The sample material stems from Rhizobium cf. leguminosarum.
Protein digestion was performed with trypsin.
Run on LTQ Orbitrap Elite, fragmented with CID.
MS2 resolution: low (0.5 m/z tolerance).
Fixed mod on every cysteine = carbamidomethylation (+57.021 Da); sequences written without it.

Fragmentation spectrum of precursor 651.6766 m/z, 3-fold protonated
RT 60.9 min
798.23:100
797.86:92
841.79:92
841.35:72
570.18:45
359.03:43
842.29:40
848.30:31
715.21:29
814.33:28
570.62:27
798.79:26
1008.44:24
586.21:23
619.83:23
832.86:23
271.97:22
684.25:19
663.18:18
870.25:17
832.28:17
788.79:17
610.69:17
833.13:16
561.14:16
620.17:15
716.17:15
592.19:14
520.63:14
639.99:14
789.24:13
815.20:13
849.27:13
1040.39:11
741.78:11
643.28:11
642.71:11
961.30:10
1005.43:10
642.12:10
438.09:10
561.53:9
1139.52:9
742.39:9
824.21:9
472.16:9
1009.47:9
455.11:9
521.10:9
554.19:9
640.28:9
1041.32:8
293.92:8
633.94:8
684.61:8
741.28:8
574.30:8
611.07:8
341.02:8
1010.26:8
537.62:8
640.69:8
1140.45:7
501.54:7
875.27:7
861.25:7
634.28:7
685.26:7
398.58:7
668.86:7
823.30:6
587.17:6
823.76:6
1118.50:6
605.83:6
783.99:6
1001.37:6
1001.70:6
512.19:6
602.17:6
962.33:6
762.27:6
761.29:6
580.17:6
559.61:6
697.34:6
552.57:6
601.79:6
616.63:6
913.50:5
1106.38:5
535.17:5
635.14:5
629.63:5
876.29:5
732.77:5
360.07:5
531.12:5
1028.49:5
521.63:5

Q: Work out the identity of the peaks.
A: 359.03 y3, 472.16 y4, 586.21 y5, 715.21 y6, 814.33 y7, 913.50 y8, 1040.39 b11, 520.63 b11 2+, 1139.52 b12, 570.18 b12 2+, 619.83 b13 2+, 684.25 b14 2+, 741.78 b15 2+, 798.23 b16 2+, 341.02 y3-H2O, 455.11 y4-NH3, 610.69 b13-H2O 2+, 788.79 b16-H2O 2+, 438.09 a5, 271.97 b3 or y2, 561.14 b12-H2O 2+ or y16 3+, 832.28 b17-H2O 2+ or y16-H2O 2+, 841.35 y16 2+ or b17 2+, 360.07 y3 iso1, 587.17 y5 iso1, 716.17 y6 iso1, 815.20 y7 iso1, 1041.32 b11 iso1, 1140.45 b12 iso1

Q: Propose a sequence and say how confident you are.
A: TIGGHTPFTGAVVENLSPR 0.99